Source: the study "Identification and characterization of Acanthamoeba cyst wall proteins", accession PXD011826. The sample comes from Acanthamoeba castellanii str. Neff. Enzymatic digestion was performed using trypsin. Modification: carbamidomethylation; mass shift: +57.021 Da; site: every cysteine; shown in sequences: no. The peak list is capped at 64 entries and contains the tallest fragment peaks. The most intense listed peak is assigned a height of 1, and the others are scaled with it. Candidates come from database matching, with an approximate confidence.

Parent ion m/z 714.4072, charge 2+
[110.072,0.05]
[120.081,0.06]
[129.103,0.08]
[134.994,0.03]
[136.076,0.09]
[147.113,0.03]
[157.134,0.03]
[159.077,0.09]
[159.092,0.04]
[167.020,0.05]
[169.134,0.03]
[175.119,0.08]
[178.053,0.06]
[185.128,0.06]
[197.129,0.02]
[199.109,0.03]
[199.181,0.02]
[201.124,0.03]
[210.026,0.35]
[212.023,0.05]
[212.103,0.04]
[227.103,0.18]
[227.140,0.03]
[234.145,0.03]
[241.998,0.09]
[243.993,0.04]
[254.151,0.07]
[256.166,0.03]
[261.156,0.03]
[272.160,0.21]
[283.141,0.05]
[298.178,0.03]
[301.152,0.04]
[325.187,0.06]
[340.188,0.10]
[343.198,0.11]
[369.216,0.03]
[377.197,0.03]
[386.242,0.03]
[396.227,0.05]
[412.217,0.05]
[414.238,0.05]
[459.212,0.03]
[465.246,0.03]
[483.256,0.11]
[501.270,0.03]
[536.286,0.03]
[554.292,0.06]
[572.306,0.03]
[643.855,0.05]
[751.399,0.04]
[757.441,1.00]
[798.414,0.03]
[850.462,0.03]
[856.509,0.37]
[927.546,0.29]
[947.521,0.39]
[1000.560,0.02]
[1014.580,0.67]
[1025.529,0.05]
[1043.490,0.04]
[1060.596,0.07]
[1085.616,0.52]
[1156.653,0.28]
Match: SALAASAVPALVMAR 0.99
Chemical formula: C62H110N18O18S | Monoisotopic mass: 1426.7966 Da | Bonds covered: 9 of 14 | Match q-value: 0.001 | From protein: Ribosomal protein L4/L1 family (ACA1_288360, L8HIT8) | Location: 110-124 | Protein's organism: Acanthamoeba castellanii | Termini: one end was not made by the enzyme | Residues the ladder does not order: S1-A2, P9-V12, M13-A14
Matched peaks:
m/z 157.13: int AL-CO
m/z 159.08: b2
m/z 169.13: int VP-CO
m/z 175.12: y1
m/z 185.13: int AL
m/z 197.13: int VP
m/z 254.15: b3-H2O
m/z 256.17: int ALA
m/z 272.16: b3
m/z 301.15: int AASA
m/z 325.19: b4-H2O
m/z 343.20: b4
m/z 377.20: y3
m/z 386.24: a5
m/z 396.23: b5-H2O
m/z 414.24: b5
m/z 483.26: b6-H2O
m/z 501.27: b6
m/z 554.29: b7-H2O
m/z 572.31: b7
m/z 757.44: y7
m/z 856.51: y8
m/z 927.55: y9
m/z 1014.58: y10
m/z 1085.62: y11
m/z 1156.65: y12